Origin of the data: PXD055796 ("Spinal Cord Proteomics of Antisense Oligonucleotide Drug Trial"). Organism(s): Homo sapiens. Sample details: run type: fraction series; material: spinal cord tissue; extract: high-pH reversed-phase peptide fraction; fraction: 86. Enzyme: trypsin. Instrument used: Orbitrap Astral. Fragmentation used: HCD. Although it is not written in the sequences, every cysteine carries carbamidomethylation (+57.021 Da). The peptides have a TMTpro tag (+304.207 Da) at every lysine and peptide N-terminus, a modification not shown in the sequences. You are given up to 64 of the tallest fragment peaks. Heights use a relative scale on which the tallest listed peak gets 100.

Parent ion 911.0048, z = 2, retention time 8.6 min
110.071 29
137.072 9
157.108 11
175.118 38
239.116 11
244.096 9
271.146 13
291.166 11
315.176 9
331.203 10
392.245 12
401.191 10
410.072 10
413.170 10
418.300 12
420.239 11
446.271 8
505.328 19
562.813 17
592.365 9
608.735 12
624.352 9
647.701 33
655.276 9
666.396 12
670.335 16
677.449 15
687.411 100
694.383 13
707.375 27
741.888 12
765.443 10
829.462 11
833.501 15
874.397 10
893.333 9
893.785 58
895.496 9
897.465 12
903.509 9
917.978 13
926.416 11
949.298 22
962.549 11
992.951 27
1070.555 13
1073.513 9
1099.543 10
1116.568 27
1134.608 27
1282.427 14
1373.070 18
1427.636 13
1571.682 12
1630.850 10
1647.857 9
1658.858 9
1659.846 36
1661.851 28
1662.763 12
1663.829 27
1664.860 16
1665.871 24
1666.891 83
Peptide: SLSLQEGDQLLSAR [99%]
Modifications: only the fixed ones | Formula: C71[13C]7H134N20[15N]2O27 | Calculated monoisotopic mass: 1819.9964 Da | Intensity explained: 26% | Backbone bonds with an ion: 9 of 13 | Source protein: Periaxin (PRX, Q9BXM0) | Location: 56-69 | Organism: Homo sapiens | Observed mass: 1819.995 Da | Order taken from the database: G7-D8, Q9-L10, L11-A13
Ion assignments:
110.071 29 unknown
137.072 9 unknown
157.108 11 y1-H2O
175.118 38 y1
239.116 11 unknown
244.096 9 unknown
271.146 13 unknown
291.166 11 unknown
315.176 9 y3-H2O
331.203 10 unknown
392.245 12 b1
401.191 10 unknown
410.072 10 unknown
413.170 10 unknown
418.300 12 unknown
420.239 11 unknown
446.271 8 y4
505.328 19 b2
562.813 17 unknown
592.365 9 b3
608.735 12 unknown
624.352 9 unknown
647.701 33 unknown
655.276 9 unknown
666.396 12 unknown
670.335 16 unknown
677.449 15 unknown
687.411 100 y6
694.383 13 unknown
707.375 27 unknown
741.888 12 unknown
765.443 10 unknown
829.462 11 unknown
833.501 15 b5
874.397 10 unknown
893.333 9 unknown
893.785 58 unknown
895.496 9 unknown
897.465 12 unknown
903.509 9 unknown
917.978 13 unknown
926.416 11 unknown
949.298 22 unknown
962.549 11 b6
992.951 27 unknown
1070.555 13 unknown
1073.513 9 unknown
1099.543 10 y10-NH3
1116.568 27 y10
1134.608 27 b8
1282.427 14 unknown
1373.070 18 unknown
1427.636 13 unknown
1571.682 12 unknown
1630.850 10 unknown
1647.857 9 unknown
1658.858 9 unknown
1659.846 36 unknown
1661.851 28 unknown
1662.763 12 unknown
1663.829 27 unknown
1664.860 16 unknown
1665.871 24 unknown
1666.891 83 unknown